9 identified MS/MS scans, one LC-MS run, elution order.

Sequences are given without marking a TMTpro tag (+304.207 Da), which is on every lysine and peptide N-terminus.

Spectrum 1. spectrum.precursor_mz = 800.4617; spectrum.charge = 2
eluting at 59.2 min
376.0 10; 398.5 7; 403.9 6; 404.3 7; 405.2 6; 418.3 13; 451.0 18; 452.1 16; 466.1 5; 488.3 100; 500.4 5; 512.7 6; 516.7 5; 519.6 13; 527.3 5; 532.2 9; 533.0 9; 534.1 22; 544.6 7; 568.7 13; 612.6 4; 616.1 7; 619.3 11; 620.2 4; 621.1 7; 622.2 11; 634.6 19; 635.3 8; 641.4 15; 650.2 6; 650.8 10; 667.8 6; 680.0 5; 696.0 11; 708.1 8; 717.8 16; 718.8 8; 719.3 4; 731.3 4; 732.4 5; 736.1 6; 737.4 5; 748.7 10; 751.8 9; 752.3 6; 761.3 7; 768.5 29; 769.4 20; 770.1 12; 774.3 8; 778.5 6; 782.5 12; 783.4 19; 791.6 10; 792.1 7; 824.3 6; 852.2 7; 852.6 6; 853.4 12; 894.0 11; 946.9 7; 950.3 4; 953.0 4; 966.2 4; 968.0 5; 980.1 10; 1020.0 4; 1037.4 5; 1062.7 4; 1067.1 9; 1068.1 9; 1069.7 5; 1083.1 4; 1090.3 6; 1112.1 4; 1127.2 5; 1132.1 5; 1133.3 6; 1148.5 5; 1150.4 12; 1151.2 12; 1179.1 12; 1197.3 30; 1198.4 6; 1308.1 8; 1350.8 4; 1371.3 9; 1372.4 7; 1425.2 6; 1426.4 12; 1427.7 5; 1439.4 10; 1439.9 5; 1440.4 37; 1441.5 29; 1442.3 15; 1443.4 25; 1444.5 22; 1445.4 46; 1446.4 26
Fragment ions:
404.3 b1
634.6 b3
731.3 b4-NH3
778.5 y5-NH3
791.6 parent-H2O++
852.6 y6
Best match: VETNGSSGIK - 90%

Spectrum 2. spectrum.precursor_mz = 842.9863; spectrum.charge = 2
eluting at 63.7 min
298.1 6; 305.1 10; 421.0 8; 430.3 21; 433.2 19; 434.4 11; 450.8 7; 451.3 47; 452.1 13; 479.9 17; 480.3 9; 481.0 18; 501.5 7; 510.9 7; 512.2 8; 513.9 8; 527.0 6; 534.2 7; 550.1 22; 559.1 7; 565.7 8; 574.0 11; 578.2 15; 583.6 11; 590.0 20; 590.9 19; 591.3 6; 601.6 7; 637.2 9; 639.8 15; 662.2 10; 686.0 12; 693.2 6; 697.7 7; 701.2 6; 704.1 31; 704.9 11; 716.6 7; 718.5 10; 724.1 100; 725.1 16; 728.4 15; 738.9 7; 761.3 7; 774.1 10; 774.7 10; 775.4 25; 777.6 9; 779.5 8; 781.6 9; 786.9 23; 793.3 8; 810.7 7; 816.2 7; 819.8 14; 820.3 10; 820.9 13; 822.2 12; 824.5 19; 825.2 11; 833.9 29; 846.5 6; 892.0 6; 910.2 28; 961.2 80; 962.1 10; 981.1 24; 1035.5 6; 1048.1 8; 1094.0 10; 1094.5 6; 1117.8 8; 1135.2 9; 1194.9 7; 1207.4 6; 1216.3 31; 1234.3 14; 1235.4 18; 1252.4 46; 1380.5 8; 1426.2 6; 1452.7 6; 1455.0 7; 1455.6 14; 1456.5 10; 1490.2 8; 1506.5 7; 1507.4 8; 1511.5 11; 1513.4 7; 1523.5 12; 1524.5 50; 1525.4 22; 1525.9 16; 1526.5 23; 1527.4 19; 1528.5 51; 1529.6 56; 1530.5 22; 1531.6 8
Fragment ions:
433.2 b1 or y1-H2O
451.3 y1
550.1 y2
574.0 b3-NH3
591.3 b3
637.2 y3
686.0 b4-H2O
704.1 b4
724.1 y4
725.1 y4 13C
775.4 b5
822.2 y5-NH3
833.9 parent-H2O++
846.5 b6
910.2 y6
961.2 b7
962.1 b7 13C
981.1 y7
1048.1 b8
1094.5 y8
1135.2 b9
1216.3 b10-H2O
1234.3 b10
1235.4 y10-NH3
1252.4 y10
Best match: QGTIAADSSVK - 99%

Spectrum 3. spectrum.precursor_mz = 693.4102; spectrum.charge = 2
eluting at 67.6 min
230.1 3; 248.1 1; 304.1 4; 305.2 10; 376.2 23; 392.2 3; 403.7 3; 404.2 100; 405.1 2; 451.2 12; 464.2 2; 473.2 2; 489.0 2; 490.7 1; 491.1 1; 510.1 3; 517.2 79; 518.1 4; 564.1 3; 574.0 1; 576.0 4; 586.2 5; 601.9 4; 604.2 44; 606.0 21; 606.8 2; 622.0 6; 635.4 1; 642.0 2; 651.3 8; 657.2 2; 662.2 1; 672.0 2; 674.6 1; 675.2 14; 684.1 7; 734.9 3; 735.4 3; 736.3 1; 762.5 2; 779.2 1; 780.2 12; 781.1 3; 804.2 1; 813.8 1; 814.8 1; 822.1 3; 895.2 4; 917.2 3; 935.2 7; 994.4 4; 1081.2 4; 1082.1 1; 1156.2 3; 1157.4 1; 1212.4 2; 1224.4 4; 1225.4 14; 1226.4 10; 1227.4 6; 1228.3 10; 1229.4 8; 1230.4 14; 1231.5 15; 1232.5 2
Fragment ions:
392.2 b1
451.2 y1
473.2 b2-H2O
564.1 y2
606.0 b3
651.3 y3
780.2 y4
781.1 y4 13C
822.1 b5
895.2 y5
917.2 b6-H2O
935.2 b6
994.4 y6
Best match: SVDESLK - 90%

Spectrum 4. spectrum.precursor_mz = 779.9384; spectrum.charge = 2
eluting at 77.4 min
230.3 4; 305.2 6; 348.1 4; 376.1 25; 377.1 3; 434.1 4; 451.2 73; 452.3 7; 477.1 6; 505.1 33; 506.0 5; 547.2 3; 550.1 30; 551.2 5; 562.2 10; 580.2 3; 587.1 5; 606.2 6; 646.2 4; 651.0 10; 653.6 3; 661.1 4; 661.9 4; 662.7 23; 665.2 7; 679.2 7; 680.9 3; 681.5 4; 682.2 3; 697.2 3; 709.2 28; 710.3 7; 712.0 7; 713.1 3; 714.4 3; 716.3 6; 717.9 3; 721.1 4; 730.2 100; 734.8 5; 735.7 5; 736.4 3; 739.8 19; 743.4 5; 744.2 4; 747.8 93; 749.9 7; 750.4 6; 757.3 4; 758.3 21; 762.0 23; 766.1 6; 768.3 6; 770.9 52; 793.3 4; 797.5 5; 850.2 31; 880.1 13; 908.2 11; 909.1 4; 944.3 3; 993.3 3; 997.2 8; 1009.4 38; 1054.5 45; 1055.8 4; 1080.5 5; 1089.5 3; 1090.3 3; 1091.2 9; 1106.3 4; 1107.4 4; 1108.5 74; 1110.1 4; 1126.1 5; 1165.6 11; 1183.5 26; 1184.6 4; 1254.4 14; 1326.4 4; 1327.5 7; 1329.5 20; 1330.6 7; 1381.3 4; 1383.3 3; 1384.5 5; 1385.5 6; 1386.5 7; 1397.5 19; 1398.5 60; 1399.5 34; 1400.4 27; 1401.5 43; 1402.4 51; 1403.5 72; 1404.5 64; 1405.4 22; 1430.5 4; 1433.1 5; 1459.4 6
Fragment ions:
348.1 a1
376.1 b1
377.1 b1 13C
451.2 y1
452.3 y1 13C
477.1 a2
505.1 b2
506.0 b2 13C
550.1 y2
551.2 y2 13C
562.2 b3
679.2 y3
709.2 b4
710.3 b4 13C
770.9 parent-H2O++
793.3 y4
850.2 y5
1009.4 b7
1054.5 y7
1090.3 b8-H2O
1108.5 b8
1165.6 y8-H2O
1183.5 y8
1184.6 y8 13C
Best match: AEGFGNEVK - 99%

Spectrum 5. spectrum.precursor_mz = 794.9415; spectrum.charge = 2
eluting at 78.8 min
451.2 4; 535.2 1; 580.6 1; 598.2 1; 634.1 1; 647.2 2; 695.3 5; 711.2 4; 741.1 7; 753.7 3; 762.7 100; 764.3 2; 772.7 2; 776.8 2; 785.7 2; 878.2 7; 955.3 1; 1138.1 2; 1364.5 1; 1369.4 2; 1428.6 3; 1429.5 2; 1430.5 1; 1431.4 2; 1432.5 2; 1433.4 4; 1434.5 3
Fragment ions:
451.2 y1
711.2 y3
878.2 b5
Best match: TEVEDM[Oxidation]LK - 90%

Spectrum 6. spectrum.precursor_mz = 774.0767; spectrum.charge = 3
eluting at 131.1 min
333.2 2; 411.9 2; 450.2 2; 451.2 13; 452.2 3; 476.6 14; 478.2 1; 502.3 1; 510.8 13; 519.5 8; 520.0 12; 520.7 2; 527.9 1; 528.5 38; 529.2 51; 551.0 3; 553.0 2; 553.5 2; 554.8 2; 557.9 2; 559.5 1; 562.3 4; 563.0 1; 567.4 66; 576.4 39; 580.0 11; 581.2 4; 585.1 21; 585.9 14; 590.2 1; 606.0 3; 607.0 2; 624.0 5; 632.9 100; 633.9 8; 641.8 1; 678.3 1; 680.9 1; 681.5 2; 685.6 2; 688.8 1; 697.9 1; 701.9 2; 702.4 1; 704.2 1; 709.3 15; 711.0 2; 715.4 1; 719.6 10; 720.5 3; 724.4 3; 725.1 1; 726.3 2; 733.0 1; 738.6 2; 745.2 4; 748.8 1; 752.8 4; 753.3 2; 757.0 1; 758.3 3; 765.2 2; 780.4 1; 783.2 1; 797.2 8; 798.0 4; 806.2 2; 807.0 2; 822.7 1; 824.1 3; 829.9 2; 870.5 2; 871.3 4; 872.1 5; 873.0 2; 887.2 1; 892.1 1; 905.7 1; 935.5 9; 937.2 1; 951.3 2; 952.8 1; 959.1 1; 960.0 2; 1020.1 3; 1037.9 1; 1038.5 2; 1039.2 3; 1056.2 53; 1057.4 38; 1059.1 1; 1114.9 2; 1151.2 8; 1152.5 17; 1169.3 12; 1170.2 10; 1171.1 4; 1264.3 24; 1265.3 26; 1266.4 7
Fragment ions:
451.2 y1
452.2 y1 13C
528.5 y6++
567.4 b7-H2O++
576.4 b7++
580.0 y2
581.2 y2 13C
585.1 y7++
632.9 b8++
709.3 y3
797.2 b11-H2O++
872.1 y4
873.0 y4 13C
935.5 b13++
1039.2 y6-NH3
1056.2 y6
1151.2 b7
1169.3 y7
1170.2 y7 13C
1264.3 b8
1265.3 y8-NH3
1266.4 y8-NH3 13C
Best match: LEEM[Oxidation]QSILPSYEEK - 99%

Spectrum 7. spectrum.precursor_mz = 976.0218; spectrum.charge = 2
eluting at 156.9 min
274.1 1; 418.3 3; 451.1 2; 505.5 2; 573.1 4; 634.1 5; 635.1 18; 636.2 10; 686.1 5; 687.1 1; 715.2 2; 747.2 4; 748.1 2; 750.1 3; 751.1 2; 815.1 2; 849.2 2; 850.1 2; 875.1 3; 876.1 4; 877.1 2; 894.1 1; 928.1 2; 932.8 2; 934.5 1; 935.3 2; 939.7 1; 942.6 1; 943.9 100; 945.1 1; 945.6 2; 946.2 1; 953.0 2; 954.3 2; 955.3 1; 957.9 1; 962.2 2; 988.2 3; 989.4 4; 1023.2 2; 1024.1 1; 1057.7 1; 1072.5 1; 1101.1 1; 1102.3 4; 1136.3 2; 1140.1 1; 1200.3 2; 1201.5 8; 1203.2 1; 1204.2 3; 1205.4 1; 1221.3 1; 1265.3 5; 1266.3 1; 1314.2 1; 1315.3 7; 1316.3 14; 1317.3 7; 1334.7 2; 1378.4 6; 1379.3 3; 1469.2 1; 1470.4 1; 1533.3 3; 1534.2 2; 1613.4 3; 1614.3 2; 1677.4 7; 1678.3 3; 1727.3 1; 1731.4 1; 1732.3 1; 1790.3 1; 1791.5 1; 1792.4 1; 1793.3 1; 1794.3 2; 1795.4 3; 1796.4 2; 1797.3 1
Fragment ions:
573.1 y5
634.1 b3
686.1 y6
687.1 y6 13C
747.2 b4
748.1 b4 13C
815.1 y7
876.1 b5-H2O
877.1 b5-H2O 13C
928.1 y8
1136.3 b7
1204.2 y10
1205.4 y10 13C
1265.3 b8
1266.3 b8 13C
1378.4 b9
1379.3 b9 13C
1533.3 y13
1534.2 y13 13C
1677.4 b12
1678.3 b12 13C
Best match: ISEIM[Oxidation]EIELPSDVR - 99%

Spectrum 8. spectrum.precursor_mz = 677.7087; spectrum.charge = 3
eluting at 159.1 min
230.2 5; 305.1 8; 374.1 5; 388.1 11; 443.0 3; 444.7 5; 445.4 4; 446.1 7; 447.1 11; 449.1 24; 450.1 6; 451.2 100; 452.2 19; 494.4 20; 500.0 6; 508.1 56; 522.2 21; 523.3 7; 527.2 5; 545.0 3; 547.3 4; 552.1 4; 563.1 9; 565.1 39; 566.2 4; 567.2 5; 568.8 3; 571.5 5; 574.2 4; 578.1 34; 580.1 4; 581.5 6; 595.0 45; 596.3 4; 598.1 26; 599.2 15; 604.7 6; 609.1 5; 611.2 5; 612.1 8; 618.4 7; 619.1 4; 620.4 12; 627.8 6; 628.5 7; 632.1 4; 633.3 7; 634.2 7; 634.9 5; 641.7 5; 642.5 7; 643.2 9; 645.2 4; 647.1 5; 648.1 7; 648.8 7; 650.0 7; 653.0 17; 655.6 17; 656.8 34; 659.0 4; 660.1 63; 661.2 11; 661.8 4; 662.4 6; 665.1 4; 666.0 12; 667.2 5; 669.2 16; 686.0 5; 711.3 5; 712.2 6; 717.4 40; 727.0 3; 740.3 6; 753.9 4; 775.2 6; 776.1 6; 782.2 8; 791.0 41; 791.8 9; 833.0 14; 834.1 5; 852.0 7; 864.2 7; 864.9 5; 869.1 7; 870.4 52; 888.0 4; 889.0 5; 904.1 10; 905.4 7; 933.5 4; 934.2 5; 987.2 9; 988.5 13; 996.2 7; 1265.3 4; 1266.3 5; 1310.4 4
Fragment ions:
451.2 y1
452.2 y1 13C
494.4 b6++
563.1 b2 or y7-H2O++
595.0 b8++
598.1 y2
653.0 b9++
717.4 b10++
791.0 b11++
870.4 b5-H2O
Best match: EELVLVSDDEFK - 98%

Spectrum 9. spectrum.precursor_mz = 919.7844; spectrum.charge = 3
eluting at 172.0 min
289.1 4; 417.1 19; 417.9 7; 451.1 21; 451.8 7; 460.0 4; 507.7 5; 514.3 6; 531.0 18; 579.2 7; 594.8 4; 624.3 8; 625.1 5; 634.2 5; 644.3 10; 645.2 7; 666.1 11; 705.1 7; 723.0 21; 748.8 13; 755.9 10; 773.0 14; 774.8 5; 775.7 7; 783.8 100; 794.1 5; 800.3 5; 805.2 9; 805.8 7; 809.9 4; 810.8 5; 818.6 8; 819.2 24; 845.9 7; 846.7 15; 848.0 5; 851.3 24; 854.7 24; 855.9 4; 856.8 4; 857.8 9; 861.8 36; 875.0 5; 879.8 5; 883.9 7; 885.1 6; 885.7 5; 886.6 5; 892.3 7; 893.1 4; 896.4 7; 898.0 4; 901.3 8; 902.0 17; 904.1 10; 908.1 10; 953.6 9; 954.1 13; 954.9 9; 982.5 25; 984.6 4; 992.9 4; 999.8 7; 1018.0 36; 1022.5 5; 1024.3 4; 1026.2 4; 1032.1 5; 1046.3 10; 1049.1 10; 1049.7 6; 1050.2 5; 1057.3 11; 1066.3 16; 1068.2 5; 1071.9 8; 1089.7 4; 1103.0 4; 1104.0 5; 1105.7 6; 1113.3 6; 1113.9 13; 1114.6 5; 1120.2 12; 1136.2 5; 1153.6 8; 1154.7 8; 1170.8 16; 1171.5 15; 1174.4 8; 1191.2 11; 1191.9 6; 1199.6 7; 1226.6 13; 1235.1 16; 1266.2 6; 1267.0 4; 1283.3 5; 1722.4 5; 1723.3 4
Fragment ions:
289.1 y2
417.1 y4
417.9 y4 13C
531.0 y5
644.3 y6
773.0 y7
783.8 b12++
819.2 b13++
846.7 y16++
854.7 b14++
861.8 b22+++
901.3 b6-H2O
902.0 y8
992.9 b16++
1049.1 y9
1057.3 b17++
1066.3 b7
1113.9 b18++
1120.2 y10
1136.2 b8-NH3
1170.8 b19++
1191.2 y11
1235.1 b21++
Best match: SEGNNLFSIDNAAAFEELNGANR - 99%

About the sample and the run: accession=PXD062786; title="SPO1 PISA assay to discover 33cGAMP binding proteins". The sample under study is from Bacillus phage SPO1. The sample: material: phage-infected cell lysate; extract: soluble protein after heat treatment (PISA); multiplexed conditions: buffer control, 3′3′-cGAMP 200 µM, 3′3′-cGG 200 µM; heat gradient 48–58 °C. Digestion enzyme: trypsin. MS instrument: Orbitrap Eclipse | fragmentation: CID. Expect fragment mass errors of up to 0.5 m/z.